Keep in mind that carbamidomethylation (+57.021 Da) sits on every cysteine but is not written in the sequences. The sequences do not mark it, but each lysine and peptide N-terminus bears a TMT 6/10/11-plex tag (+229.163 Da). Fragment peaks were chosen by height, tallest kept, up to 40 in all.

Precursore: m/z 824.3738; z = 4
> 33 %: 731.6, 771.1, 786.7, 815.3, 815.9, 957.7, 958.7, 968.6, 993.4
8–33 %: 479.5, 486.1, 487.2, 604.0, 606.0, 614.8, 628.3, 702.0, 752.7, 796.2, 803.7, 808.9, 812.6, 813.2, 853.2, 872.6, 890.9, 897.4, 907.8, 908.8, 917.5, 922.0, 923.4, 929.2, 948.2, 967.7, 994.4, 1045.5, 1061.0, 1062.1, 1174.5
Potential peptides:
1. AVNVSEESEWTENSFQGGQEDGGDDK with a sodium ion in place of a proton (+21.982 Da); the site is not settled (prob. 40%)
Peak identities: y15^2 at 917.5, y14^2 or b13^2 at 853.2, a3 at 486.1, b9 at 1174.5, y17^2 at 1061.0, y13^2 or b12^2 at 796.2, y10^2 at 614.8, b8 at 1045.5

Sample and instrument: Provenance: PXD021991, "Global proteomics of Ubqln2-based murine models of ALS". The study covers Homo sapiens and Mus musculus. Conditions of this sample: material: hippocampus; tmt channels: Ubqln2 knockout and wild type littermates mixed; method: TMT10-plex SPS-MS3, Orbitrap Fusion; fraction: 4. Protein digestion was performed with trypsin. Fragmentation technique: CID. MS2 resolution: low (0.5 m/z tolerance).